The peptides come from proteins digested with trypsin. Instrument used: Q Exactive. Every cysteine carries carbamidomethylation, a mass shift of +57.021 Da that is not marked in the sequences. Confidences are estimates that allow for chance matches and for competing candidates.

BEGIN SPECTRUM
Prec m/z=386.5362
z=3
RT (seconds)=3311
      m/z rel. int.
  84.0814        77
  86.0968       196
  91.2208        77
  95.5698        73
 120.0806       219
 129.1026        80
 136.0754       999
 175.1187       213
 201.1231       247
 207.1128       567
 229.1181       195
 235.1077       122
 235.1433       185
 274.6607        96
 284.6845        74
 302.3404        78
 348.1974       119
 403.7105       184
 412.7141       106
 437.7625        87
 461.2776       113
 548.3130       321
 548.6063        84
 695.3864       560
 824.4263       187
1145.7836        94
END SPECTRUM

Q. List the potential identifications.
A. AYVEFSASKR (99%)

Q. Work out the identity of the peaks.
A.
- y1, 175.1187
- y4, 461.2776
- y5, 548.3130
- y5(2+), 274.6607
- y6, 695.3864
- y6(2+), 348.1974
- y7, 824.4263
- y7(2+), 412.7141
- b2, 235.1077
- y7-18(2+), 403.7105
- a2, 207.1128
- int. VE-28, 201.1231
- int. VE, 229.1181
- imm K-17, 84.0814
- imm F, 120.0806
- imm Y, 136.0754

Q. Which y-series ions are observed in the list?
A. y1, y4, y5, y6 and y7.

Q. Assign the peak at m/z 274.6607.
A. m/z 274.6607 is assigned as y5(2+), that is, the last 5 residues (SASKR), charge 2+.

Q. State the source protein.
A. Uncharacterized protein (ECC02_008616, A0A7J6XVE9, Trypanosoma cruzi), residues 139 to 148; the same sequence is also encoded elsewhere (other genes: 3).

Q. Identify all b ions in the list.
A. b2.